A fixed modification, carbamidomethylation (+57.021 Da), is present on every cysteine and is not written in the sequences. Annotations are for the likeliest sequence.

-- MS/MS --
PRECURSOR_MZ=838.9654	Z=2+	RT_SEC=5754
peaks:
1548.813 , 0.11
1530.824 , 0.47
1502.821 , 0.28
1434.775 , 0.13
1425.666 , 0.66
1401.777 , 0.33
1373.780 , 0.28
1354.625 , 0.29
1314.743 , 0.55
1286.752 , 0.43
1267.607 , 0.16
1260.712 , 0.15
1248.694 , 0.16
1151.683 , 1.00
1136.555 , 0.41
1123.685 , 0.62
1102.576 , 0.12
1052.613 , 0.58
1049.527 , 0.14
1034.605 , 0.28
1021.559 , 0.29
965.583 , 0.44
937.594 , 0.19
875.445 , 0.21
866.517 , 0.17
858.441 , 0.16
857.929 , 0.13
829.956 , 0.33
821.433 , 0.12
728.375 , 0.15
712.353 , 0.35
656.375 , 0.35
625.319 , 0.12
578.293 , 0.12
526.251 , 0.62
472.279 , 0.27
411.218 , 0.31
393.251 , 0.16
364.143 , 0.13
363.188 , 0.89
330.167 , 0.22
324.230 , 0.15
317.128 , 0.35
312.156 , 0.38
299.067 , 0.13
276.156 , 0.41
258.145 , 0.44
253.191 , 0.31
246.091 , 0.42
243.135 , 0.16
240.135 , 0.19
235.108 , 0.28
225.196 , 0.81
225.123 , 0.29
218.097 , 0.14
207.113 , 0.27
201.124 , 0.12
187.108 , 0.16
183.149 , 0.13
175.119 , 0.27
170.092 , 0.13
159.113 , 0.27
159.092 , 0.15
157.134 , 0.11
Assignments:
y(2) +EK	276.156
y(3) +S	363.188
y(4) +Y	526.251
y(5) +V	625.319
y(6) +S	712.353
y(9) +PLV	1021.559
y(11) +AR	1248.694
b(2) +[Acetyl]-SL	243.135
b(3) +S	330.167
b(6) +VAR	656.375
b(8) +PL	866.517
b(9) +V	965.583
b(10) +S	1052.613
b(11) +V	1151.683
b(12) +Y	1314.743
b(13) +S	1401.777
b(14) +E	1530.824
y(2)-H2O	258.145
b(2)-H2O	225.123
b(3)-H2O	312.156
b(10)-H2O	1034.605
a(11)	1123.685
a(12)	1286.752
a(13)	1373.780
a(14)	1502.821
p-H2O++	829.956
SV-CO internal	159.113
SV internal	187.108
LS internal	201.124
ID: [Acetyl]-SLSVARPLVSVYSEK
Est. probability: 99%
Competing matches: n/a
Monoisotopic mass: 1675.9145 Da
Precursor mass error: +1.0 ppm
Bonds covered: 11 of 14
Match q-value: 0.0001
Neutral mass: 1675.916 Da
Order taken from the database: S1-L2, A5-R6, P7-L8

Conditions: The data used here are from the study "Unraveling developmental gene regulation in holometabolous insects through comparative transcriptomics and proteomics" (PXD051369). Material from Bombyx mori was analysed. Sample conditions: material: whole animal; time: egg, freshly laid (white); stage: egg. Proteolysis: trypsin. The instrument in this experiment was Orbitrap Exploris 480; ions were fragmented by HCD.